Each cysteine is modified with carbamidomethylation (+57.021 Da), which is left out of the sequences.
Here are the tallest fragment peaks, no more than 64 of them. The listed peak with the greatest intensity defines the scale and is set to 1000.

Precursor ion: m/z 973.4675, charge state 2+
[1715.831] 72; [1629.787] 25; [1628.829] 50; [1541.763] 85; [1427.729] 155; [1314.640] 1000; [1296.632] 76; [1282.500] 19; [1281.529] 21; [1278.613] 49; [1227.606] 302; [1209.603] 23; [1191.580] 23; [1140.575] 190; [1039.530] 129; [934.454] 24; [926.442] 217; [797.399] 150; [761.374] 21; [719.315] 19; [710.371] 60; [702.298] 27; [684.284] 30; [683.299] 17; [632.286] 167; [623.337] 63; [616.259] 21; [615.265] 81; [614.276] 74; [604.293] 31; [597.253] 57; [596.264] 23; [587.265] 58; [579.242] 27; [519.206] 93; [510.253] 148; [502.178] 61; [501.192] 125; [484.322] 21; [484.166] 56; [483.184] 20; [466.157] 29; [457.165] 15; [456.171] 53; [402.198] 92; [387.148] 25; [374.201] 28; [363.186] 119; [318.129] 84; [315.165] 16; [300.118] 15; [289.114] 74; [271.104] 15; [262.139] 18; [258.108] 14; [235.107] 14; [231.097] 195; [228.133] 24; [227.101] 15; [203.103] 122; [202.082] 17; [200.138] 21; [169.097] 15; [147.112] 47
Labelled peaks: 147.112 y1, 262.139 y2, 363.186 y3, 510.253 y4, 623.337 y5, 710.371 y6, 797.399 y7, 926.442 y8, 1039.530 y9, 1140.575 y10, 1227.606 y11, 1314.640 y12, 1427.729 y13, 1541.763 y14, 1715.831 y16, 231.097 b2, 318.129 b3, 519.206 b5, 632.286 b6, 719.315 b7, 1209.603 y11-H2O, 1296.632 y12-H2O, 300.118 b3-H2O, 387.148 b4-H2O, 501.192 b5-H2O, 502.178 b5-NH3, 614.276 b6-H2O, 615.265 b6-NH3, 702.298 b7-NH3, 203.103 a2, 604.293 a6, 200.138 internal NI-CO, 202.082 internal SN, 228.133 internal NI, 271.104 internal SSN-H2O, 289.114 internal SSN, 315.165 internal SNI, 402.198 internal SSNI
Possible peptides:
  TESSNISSTIESSLFTDK (99%)
Modified residues: none | Formula: C81H132N20O35 | Monoisotopic mass: 1944.9164 Da | Precursor mass error: +2.1 ppm | Bonds covered: 16 of 17 | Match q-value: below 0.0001 | Protein: Reticulon-like protein (NEZAVI_LOCUS14993, A0A9P0MWU2) | Protein positions: 44-61 | Organism: Nezara viridula | Observed mass: 1944.920 Da

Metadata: Taxon: Nezara viridula. Sample conditions: material: salivary glands; sex and stage: mature female; extract: soluble protein extract, trypsin digest. The peptides result from digestion with trypsin. Instrument for these spectra: Q Exactive Plus.